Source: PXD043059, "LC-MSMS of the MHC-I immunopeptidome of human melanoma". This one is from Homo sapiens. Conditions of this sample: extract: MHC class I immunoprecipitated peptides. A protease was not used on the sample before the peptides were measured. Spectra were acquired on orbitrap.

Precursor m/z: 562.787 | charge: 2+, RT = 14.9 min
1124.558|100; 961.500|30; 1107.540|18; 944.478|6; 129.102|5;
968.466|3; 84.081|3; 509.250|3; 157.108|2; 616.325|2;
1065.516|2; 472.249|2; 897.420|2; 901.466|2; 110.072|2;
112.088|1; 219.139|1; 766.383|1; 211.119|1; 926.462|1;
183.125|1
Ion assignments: 509.250 y4, 766.383 y6 +KE, 897.420 y7 +M, 968.466 y8 +A, 616.325 b5, 472.249 b8 2+ +NGR, 211.119 b2-NH3, 926.462 b8-NH3, 1124.558 precursor, 84.081 imm K-NH3, 112.088 imm R-NH3
Peptide: RAMKENGRY
Probability: 90%
Calculated mass: 1123.5557 Da; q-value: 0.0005; Source protein: ATP-dependent RNA helicase DDX3X (DDX3X, O00571); Protein positions: 252-260; Organism: Homo sapiens; Precursor neutral mass: 1123.559 Da; Stretches of unproven order: K4-E5, N6-R8